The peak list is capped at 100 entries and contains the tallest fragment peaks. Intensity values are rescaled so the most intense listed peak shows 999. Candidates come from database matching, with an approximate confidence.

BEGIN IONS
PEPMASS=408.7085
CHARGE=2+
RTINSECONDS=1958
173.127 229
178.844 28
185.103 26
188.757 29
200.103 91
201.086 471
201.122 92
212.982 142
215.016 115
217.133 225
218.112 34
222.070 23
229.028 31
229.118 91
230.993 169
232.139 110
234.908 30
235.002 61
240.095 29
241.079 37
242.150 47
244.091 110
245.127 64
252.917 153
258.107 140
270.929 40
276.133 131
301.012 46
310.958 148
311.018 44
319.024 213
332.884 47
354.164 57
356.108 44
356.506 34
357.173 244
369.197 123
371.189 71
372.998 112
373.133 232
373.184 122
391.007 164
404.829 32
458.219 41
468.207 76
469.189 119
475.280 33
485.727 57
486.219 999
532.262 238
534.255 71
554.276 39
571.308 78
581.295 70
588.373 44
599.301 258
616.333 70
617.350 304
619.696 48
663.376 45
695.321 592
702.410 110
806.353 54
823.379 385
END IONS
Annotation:
y2	218.112
b2	229.118
b3	357.173
b4	486.219
b5	599.301
y2-H2O	200.103
y2-NH3	201.086
b4-H2O	468.207
b4-NH3	469.189
b5-H2O	581.295
a2	201.122
a4	458.219
a5	571.308
QEL internal	371.189
DQE internal	373.133
Proposed sequence: IDQELQA
Confidence in the match: 0.75
Apparently also in the isolation window: GVPFQYYHGR, charge 3, m/z 408.54; its peaks: y2 232.139, y3 369.197, y4 532.262, y5 695.321, y6 823.379

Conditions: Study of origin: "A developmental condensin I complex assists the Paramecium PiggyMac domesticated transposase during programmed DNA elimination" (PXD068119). The sample under study is from Paramecium tetraurelia. Proteins were cut into peptides with trypsin. Analysis was carried out on timsTOF Pro 2.